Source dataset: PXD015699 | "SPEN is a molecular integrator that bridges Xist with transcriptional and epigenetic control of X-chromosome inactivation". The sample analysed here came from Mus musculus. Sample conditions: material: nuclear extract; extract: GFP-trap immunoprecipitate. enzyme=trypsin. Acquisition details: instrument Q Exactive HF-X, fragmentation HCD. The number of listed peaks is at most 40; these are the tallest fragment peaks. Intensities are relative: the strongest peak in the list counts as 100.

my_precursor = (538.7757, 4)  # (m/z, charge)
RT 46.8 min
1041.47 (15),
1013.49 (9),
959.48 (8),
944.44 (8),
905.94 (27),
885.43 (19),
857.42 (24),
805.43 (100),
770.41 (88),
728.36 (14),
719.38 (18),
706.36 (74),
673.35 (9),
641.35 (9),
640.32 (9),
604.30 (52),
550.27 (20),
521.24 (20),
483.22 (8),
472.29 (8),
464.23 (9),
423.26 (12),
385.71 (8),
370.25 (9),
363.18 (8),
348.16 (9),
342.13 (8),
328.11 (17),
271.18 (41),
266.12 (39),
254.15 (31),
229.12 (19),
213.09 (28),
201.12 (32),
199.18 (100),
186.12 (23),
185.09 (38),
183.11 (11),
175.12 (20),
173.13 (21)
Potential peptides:
  IIDPDEEKAKQDPSYYLK, 90%
Modifications: none | Protein's organism: Mus musculus | Measured neutral mass: 2151.074 Da
Peak annotations: {"a2": 199.18, "int(DPD)": 328.11, "int(PDE)": 342.13, "int(PSY)": 348.16, "y6(2+)": 385.71, "y3": 423.26, "y15(3+)": 604.30, "y5": 673.35, "y6": 770.41, "y14(2+)": 857.42, "y7": 885.43, "y15(2+)": 905.94, "y8": 1013.49}